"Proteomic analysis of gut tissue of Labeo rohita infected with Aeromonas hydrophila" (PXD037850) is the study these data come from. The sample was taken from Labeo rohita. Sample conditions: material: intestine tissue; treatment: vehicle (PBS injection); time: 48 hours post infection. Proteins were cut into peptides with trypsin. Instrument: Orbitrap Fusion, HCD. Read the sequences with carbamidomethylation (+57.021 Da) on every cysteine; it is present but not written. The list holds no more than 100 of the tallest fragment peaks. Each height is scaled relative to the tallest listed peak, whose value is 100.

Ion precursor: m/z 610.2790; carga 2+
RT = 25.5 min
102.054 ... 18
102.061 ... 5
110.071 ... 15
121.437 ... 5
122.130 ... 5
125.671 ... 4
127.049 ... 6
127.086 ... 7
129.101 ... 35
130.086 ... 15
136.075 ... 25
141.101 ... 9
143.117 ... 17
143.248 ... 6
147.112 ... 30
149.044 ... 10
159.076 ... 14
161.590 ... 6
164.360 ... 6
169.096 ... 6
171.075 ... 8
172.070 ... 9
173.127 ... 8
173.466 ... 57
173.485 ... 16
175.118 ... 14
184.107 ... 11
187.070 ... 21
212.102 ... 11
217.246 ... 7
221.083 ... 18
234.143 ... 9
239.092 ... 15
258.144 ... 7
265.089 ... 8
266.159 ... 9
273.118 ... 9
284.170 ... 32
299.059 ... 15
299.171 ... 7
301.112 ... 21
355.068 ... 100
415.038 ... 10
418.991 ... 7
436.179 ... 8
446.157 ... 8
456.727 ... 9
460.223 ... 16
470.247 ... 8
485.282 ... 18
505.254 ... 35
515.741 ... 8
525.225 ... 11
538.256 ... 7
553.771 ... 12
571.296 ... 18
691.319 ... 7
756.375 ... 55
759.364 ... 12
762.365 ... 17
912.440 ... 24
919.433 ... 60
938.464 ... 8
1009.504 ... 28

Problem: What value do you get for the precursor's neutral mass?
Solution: 1218.543 Da. Working: subtract the proton mass 1.00728 from the m/z, then multiply by 2.

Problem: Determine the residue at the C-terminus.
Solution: K (lysine).

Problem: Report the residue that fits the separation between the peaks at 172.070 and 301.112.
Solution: The gap comes to 129.042. The residue that fits is glutamate (E), residue mass 129.043.

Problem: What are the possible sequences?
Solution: GGGEYGQTWHK 0.99

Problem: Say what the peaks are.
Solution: 102.054 Imm-E; 110.071 Imm-H; 129.101 y1-H2O; 130.086 y1-NH3; 136.075 Imm-Y; 147.112 y1; 172.070 b3; 266.159 y2-H2O; 273.118 a4; 284.170 y2; 301.112 b4; 446.157 b5-H2O; 460.223 y7++; 470.247 y3; 515.741 y8-H2O++; 571.296 y4; 756.375 y6; 919.433 y7

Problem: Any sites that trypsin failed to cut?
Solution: No, none.